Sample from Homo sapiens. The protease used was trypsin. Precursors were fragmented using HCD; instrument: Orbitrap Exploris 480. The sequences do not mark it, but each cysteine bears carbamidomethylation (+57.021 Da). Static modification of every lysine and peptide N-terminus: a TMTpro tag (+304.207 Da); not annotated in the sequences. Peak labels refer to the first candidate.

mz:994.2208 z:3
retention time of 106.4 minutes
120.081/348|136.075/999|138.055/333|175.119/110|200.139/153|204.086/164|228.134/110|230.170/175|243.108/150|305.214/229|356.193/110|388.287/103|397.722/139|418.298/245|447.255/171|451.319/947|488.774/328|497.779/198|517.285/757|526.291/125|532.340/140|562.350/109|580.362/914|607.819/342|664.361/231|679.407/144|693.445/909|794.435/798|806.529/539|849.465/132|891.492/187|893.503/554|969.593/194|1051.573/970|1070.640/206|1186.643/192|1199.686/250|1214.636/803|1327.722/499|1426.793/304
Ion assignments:
| m/z | ion |
|---|---|
| 451.319 | y1 |
| 580.362 | y2 |
| 693.445 | y3 |
| 806.529 | y4 |
| 969.593 | y5 |
| 1070.640 | y6 |
| 1199.686 | y7 |
| 418.298 | b1 |
| 532.340 | b2 |
| 679.407 | b3 |
| 794.435 | b4 |
| 893.503 | b5 |
| 1051.573 | b7 |
| 1214.636 | b8 |
| 1327.722 | b9 |
| 1426.793 | b10 |
| 562.350 | y2-H2O |
| 1186.643 | a8 |
| 200.139 | NI-CO internal |
| 228.134 | NI internal |
| 243.108 | GAN internal |
| 356.193 | GANI internal |
| 120.081 | imm F |
| 136.075 | imm Y |
| 305.214 | intact tag |
Suggested sequence: INFDVTGYIVGANIETYLLEK (prob. 0.99)
Modified residues: only the fixed ones
Molecular formula: C126[13C]14H220N26[15N]4O40
Error: -1.6 ppm
Residues the ladder does not order: T6-G7, G11-I14